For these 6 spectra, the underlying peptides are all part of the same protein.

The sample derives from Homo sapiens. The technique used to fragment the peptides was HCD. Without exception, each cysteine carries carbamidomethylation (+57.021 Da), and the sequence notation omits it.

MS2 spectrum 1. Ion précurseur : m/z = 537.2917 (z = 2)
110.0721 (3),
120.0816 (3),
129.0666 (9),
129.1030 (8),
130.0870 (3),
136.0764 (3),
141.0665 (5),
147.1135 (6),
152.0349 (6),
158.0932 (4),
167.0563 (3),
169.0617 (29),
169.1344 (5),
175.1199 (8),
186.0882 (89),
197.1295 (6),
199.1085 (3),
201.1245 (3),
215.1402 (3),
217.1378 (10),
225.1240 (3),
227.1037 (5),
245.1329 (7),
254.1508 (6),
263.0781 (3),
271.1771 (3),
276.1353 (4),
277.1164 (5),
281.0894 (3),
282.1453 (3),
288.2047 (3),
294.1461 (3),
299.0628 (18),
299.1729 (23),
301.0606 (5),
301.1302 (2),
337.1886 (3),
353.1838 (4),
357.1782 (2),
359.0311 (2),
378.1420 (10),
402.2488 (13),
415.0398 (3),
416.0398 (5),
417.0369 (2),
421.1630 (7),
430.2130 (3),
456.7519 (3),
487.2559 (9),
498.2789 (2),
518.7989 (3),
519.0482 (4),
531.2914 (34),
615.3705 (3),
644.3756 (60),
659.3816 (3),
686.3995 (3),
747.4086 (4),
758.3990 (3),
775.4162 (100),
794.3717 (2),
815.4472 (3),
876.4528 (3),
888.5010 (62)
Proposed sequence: GQIMIENLR (prob. 99%)
Assigned peaks: 158.0932 is a2, 169.0617 is b2-NH3, 175.1199 is y1, 186.0882 is b2, 217.1378 is int(IM-CO), 245.1329 is int(IM), 271.1771 is a3, 282.1453 is b3-NH3, 288.2047 is y2, 299.1729 is b3, 357.1782 is int(IEN), 402.2488 is y3, 430.2130 is b4, 531.2914 is y4, 644.3756 is y5, 775.4162 is y6, 888.5010 is y7

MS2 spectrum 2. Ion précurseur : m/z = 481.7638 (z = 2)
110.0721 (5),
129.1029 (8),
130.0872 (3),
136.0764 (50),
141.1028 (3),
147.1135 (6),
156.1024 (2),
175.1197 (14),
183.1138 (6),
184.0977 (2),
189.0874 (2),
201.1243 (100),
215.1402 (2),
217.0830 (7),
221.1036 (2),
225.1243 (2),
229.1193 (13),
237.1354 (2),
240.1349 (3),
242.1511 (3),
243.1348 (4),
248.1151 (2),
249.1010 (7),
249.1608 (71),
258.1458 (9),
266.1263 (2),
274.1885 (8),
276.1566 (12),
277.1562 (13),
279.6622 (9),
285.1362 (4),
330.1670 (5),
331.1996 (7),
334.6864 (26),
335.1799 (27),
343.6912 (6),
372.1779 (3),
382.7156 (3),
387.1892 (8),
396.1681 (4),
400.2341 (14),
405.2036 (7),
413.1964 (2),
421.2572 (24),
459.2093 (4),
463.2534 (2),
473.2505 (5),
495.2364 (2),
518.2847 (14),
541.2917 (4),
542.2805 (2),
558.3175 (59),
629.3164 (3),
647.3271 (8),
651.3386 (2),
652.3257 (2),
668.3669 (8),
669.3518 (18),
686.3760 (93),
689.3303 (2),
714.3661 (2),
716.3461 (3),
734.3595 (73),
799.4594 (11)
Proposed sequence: YIQHFVR (prob. 99%)
Assigned peaks: 110.0721 is imm(H), 136.0764 is imm(Y), 175.1197 is y1, 242.1511 is int(IQ), 249.1608 is a2, 266.1263 is int(QH), 274.1885 is y2, 277.1562 is b2, 279.6622 is y4^2, 285.1362 is int(HF), 335.1799 is y5-NH3^2, 343.6912 is y5^2, 400.2341 is y6^2, 413.1964 is int(QHF), 421.2572 is y3, 473.2505 is precursor-NH3^2, 541.2917 is y4-NH3, 558.3175 is y4, 669.3518 is y5-NH3, 686.3760 is y5, 799.4594 is y6

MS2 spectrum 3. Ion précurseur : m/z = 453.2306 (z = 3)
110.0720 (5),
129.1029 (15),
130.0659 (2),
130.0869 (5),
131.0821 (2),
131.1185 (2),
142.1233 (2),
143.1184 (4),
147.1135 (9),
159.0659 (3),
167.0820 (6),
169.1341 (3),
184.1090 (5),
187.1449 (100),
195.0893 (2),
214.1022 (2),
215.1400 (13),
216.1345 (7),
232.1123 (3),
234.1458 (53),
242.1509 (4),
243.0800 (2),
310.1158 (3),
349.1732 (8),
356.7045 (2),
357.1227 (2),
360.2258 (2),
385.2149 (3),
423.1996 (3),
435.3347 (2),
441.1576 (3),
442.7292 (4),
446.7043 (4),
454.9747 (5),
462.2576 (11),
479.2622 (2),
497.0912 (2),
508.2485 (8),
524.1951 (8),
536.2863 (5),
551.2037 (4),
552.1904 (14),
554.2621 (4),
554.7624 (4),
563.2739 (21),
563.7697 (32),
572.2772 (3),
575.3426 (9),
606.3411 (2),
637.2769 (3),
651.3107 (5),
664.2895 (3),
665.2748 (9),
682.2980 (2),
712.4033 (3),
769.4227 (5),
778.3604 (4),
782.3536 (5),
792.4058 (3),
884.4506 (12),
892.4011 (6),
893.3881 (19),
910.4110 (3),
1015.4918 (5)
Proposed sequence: TLQMDGHILDSK (prob. 99%)
Assigned peaks: 110.0720 is imm(H), 129.1029 is y1-H2O, 130.0869 is y1-NH3, 147.1135 is y1, 187.1449 is a2, 195.0893 is int(GH), 215.1400 is b2, 216.1345 is y2-H2O, 234.1458 is y2, 242.1509 is int(LQ), 310.1158 is int(DGH), 349.1732 is y3, 356.7045 is y6^2, 385.2149 is y7^2, 423.1996 is int(DGHI), 441.1576 is int(MDGH), 442.7292 is y8^2, 462.2576 is y4, 479.2622 is int(HILD), 508.2485 is y9^2, 554.2621 is b10-NH3^2, 554.7624 is b10-NH3^2 iso1, 563.2739 is y10-H2O^2, 563.7697 is y10-NH3^2, 572.2772 is y10^2, 575.3426 is y5, 712.4033 is y6, 769.4227 is y7, 884.4506 is y8, 1015.4918 is y9

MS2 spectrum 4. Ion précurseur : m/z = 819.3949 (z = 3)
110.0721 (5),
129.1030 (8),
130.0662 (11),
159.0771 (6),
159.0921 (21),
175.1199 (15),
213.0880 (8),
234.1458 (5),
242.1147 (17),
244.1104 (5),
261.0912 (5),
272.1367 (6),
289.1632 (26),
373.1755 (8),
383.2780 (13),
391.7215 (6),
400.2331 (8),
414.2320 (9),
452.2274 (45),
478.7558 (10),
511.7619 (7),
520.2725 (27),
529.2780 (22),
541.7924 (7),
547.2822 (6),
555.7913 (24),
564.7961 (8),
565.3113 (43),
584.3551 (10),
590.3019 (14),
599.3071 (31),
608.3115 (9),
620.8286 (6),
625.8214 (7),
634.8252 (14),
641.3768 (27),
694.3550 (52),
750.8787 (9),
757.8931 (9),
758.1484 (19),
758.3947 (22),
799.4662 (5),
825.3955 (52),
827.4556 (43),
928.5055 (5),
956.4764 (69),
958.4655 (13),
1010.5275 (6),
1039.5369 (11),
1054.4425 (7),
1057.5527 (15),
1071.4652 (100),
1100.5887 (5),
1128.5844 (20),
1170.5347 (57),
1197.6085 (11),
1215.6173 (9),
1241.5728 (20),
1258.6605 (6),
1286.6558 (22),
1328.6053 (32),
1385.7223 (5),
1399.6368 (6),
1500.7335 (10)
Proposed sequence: RLLSNGWETASAVDMMELYNR (prob. 99%)
Assigned peaks: 159.0771 is int(AS), 159.0921 is imm(W), 175.1199 is y1, 244.1104 is int(GW), 261.0912 is int(ME), 272.1367 is y2-NH3, 289.1632 is y2, 373.1755 is int(SAVD), 383.2780 is b3, 414.2320 is b7^2, 452.2274 is y3, 478.7558 is b8^2, 520.2725 is b9-H2O^2, 529.2780 is b9^2, 555.7913 is b10-H2O^2, 564.7961 is b10^2, 565.3113 is y4, 584.3551 is b5, 599.3071 is b11-H2O^2, 608.3115 is b11^2, 634.8252 is b12-H2O^2, 641.3768 is b6, 694.3550 is y5, 750.8787 is b14^2, 799.4662 is a7, 825.3955 is y6, 827.4556 is b7, 1039.5369 is b9-H2O, 1054.4425 is y8-NH3, 1057.5527 is b9, 1071.4652 is y8, 1100.5887 is a10, 1128.5844 is b10, 1170.5347 is y9, 1197.6085 is b11-H2O, 1215.6173 is b11, 1241.5728 is y10, 1258.6605 is a12, 1286.6558 is b12, 1328.6053 is y11, 1385.7223 is b13, 1399.6368 is y12

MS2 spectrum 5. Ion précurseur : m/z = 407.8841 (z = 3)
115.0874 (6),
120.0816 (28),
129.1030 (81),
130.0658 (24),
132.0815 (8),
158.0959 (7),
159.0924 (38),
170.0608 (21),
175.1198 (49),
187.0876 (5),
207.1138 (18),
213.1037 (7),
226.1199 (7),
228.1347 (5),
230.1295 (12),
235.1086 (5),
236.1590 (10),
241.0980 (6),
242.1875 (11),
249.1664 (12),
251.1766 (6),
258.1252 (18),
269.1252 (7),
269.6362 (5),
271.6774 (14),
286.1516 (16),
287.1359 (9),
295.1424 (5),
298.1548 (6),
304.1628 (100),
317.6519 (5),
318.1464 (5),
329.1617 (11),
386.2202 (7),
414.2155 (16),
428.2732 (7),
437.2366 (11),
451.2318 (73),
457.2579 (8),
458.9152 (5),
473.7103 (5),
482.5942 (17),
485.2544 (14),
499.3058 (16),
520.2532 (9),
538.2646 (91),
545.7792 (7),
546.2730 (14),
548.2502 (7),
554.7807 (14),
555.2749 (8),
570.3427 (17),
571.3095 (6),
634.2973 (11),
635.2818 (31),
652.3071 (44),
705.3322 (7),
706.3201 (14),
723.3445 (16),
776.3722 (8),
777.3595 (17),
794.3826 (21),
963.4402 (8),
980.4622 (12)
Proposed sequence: LKWAANSFER (prob. 99%)
Assigned peaks: 120.0816 is imm(F), 159.0924 is imm(W), 175.1198 is y1, 207.1138 is int(SF-CO), 226.1199 is y3^2, 230.1295 is int(WA-CO), 235.1086 is int(SF), 242.1875 is b2, 258.1252 is int(WA), 269.6362 is y4^2, 286.1516 is y2-H2O, 287.1359 is y2-NH3, 304.1628 is y2, 317.6519 is y5-H2O^2, 318.1464 is y5-NH3^2, 329.1617 is int(WAA), 386.2202 is int(KWA), 451.2318 is y3, 457.2579 is int(KWAA), 499.3058 is b4, 520.2532 is y4-H2O, 538.2646 is y4, 545.7792 is y9-H2O^2, 546.2730 is y9-NH3^2, 554.7807 is y9^2, 570.3427 is b5, 634.2973 is y5-H2O, 635.2818 is y5-NH3, 652.3071 is y5, 705.3322 is y6-H2O, 706.3201 is y6-NH3, 723.3445 is y6, 776.3722 is y7-H2O, 777.3595 is y7-NH3, 794.3826 is y7, 963.4402 is y8-NH3, 980.4622 is y8

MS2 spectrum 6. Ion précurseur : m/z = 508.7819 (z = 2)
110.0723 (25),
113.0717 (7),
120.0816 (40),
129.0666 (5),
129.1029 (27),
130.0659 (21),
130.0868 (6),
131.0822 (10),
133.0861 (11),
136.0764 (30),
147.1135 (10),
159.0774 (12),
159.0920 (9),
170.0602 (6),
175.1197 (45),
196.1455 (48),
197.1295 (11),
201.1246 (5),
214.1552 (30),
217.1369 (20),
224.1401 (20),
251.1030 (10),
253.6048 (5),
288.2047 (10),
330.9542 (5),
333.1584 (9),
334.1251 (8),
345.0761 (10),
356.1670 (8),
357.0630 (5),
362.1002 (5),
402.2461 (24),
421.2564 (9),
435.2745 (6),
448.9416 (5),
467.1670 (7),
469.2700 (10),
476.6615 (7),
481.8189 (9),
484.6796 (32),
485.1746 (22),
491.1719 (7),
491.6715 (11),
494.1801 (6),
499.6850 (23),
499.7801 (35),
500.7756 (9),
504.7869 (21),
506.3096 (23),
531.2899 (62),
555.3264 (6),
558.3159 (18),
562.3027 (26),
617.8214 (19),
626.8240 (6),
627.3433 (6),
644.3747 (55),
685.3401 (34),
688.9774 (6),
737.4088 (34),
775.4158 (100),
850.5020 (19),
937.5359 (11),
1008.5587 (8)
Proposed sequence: QIMIENLR (prob. 99%)
Assigned peaks: 175.1197 is y1, 214.1552 is a2, 224.1401 is b2-H2O, 288.2047 is y2, 356.1670 is b3-NH3, 402.2461 is y3, 499.7801 is precursor-H2O^2, 531.2899 is y4, 627.3433 is y5-NH3, 644.3747 is y5, 775.4158 is y6

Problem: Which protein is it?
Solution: Leucine carboxyl methyltransferase 1 (LCMT1, Q9UIC8).

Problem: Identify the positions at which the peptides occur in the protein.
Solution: YIQHFVR (50-56), TLQMDGHILDSK (152-163), LKWAANSFER (213-222), GQIMIENLR (238-246), QIMIENLR (239-246), RLLSNGWETASAVDMMELYNR (267-287).

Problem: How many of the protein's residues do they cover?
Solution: That is 59 of 334 residues, so 18%.